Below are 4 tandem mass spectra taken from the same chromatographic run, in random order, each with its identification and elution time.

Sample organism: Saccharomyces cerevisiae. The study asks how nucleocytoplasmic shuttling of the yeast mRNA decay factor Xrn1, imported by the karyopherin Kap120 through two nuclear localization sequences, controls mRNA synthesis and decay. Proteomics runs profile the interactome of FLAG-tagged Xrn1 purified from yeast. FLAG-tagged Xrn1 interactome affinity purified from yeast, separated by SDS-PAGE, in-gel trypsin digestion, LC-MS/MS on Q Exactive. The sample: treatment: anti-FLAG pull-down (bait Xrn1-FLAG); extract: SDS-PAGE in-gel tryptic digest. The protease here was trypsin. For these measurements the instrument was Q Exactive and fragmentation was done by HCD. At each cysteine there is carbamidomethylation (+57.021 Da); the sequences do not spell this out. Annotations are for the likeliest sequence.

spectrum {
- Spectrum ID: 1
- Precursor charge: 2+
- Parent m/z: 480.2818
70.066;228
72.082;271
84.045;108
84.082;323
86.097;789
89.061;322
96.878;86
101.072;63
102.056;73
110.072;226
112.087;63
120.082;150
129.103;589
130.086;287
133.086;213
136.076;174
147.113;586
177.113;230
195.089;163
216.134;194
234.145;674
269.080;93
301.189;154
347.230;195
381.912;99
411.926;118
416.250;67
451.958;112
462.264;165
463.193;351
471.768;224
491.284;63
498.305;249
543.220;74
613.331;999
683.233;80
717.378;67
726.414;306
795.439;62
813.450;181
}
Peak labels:
- y1, 147.113
- y2, 234.145
- y3, 347.230
- b4, 498.305
- b5, 613.331
- b6, 726.414
- b7, 813.450
- y1-H2O, 129.103
- y1-NH3, 130.086
- y2-H2O, 216.134
- b7-H2O, 795.439
- parent-NH3++, 471.768
- Imm-K-NH3, 84.082
- Imm-L/I, 86.097
- Imm-R-NH3, 112.087
Candidates:
#1 RILDDISK (prob. 98%)
RT (min): 65.2

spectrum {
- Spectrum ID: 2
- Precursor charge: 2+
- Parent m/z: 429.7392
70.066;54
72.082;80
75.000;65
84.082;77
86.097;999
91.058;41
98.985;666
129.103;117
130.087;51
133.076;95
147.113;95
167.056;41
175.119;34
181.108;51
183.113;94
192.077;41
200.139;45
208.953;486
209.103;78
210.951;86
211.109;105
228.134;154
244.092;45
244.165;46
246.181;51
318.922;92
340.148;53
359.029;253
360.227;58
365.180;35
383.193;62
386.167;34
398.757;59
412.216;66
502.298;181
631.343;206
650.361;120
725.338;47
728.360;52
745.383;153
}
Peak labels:
- y1, 147.113
- y2, 246.181
- y3, 360.227
- y5, 502.298
- y6, 631.343
- y7, 745.383
- b2, 228.134
- y1-H2O, 129.103
- y1-NH3, 130.087
- y7-NH3, 728.360
- b2-NH3, 211.109
- b3-NH3, 340.148
- a2, 200.139
- int. NE, 244.092
- int. NEAA, 386.167
- Imm-V, 72.082
- Imm-K-NH3, 84.082
- Imm-L/I, 86.097
Candidates:
#1 LNEAANVK (prob. 99%)
RT (min): 48.3

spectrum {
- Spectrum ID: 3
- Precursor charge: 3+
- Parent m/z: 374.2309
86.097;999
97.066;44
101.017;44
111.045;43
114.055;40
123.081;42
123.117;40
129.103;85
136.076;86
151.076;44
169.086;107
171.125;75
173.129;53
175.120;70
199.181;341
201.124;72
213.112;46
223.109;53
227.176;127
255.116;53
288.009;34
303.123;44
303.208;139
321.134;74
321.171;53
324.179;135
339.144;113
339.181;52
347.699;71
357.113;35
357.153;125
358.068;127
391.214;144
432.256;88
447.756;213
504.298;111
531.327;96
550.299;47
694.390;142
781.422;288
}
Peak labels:
- y1, 175.120
- y3, 432.256
- y4, 531.327
- y5, 694.390
- y5++, 347.699
- y6, 781.422
- y6++, 391.214
- y7++, 447.756
- y8++, 504.298
- b2, 227.176
- y5-NH3++, 339.181
- a2, 199.181
- int. LS-CO, 173.129
- int. LS, 201.124
- Imm-L/I, 86.097
- Imm-Y, 136.076
Candidates:
#1 ILLSYVEKR (prob. 99%)
RT (min): 78.2

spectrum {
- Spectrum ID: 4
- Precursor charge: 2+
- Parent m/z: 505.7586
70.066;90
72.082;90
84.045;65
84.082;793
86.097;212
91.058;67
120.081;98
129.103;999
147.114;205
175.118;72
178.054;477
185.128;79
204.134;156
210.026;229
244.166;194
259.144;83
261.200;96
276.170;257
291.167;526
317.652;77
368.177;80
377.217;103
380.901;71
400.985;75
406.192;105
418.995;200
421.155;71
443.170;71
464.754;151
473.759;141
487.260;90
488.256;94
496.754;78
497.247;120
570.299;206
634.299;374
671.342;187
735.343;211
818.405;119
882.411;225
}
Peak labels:
- y1, 175.118
- y5, 634.299
- y5++, 317.652
- y6, 735.343
- y6++, 368.177
- y7, 882.411
- b2, 276.170
- b3, 377.217
- y5-CH4SO, 570.299
- y6-CH4SO, 671.342
- b2-NH3, 259.144
- parent-CH4SO++, 473.759
- parent-H2O++, 496.754
- parent-NH3++, 497.247
- Imm-P, 70.066
- Imm-Q-NH3, 84.045
- Imm-K-NH3, 84.082
- Imm-F, 120.081
Candidates:
#1 KFTPSM(ox)QR (prob. 99%)
RT (min): 45.4